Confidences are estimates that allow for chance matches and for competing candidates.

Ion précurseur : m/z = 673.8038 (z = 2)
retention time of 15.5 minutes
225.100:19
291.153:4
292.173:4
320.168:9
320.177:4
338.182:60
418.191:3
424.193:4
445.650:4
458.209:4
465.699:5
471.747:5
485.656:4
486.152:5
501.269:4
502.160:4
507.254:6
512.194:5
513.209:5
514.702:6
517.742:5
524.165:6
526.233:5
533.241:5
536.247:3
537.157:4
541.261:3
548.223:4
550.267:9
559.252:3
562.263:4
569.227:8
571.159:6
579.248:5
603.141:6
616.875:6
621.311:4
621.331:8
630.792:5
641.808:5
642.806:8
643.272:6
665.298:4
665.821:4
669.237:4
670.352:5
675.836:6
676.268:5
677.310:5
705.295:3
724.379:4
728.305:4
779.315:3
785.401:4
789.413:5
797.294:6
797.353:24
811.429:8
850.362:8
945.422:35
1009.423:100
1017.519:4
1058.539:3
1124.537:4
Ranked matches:
#1 SHIPDGPGYM[+15.9949]EK, probability 90%
Modifications: oxidation on M10 | Monoisotopic mass: 1345.5973 Da | Error: -3.1 ppm | Explained intensity: 46% | Bonds covered: 4 of 11 | From protein: N-carbamoylputrescine amidase (CCNA_00212, A0A0H3C689) | Precursor neutral mass: 1345.593 Da
Peak assignments:
mz,ion
1009.423,y9
338.182,b3
797.353,y7
225.100,b2
550.267,b5
320.168,b3-H2O
569.227,y4-NH3
643.272,y5
641.808,prec-CH4SO++
665.298,prec-NH3++

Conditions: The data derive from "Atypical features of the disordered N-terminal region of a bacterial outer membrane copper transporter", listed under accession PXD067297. Sample organism: Caulobacter vibrioides NA1000. Experimental condition: strain: NA1000; medium: PYE. Protease for the digest: trypsin. MS/MS acquired on timsTOF Pro.